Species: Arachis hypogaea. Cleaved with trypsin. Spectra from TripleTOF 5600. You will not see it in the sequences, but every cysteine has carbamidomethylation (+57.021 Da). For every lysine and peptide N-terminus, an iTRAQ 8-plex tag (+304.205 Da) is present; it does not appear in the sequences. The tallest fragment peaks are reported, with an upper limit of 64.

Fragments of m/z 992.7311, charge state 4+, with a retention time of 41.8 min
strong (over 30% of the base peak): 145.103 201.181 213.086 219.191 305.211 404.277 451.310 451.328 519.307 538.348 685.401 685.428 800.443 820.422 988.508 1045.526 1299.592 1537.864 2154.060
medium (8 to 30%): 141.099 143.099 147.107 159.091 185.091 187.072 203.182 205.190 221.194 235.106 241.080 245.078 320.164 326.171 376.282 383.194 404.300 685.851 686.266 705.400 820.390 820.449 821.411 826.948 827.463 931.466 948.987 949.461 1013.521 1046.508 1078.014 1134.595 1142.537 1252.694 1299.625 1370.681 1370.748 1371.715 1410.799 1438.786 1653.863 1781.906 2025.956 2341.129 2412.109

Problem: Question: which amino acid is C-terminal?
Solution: Lysine, written K.

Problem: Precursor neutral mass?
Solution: Computed: 3966.895 Da. Method: (m/z − 1.00728) × 4.

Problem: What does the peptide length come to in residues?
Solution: 27 residues in total.

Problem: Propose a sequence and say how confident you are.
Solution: VDWDKWVDEDEEEGAGEPDLGGMDFSK (prob. 99%)

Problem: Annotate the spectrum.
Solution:
159.091,imm(W)
185.091,int PD-CO
187.072,int EG
213.086,int PD
235.106,int FS
245.078,int DE
305.211,whole tag
326.171,int PDL
376.282,a1
383.194,int PDLG
404.277,b1
451.310,y1
519.307,b2
538.348,y2
685.428,y3
685.851,y10^2
705.400,b3
800.443,y4
820.422,b4
826.948,b8^2
948.987,b10^2
988.508,y6
1013.521,b11^2
1045.526,y7
1078.014,b12^2
1142.537,b13^2
1252.694,b5
1299.625,b17^2
1370.681,y10
1410.799,a6
1438.786,b6
1537.864,b7
1781.906,b9
2341.129,b14
2412.109,b15

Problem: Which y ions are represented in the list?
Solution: y1, y2, y3, y4, y6, y7 and y10.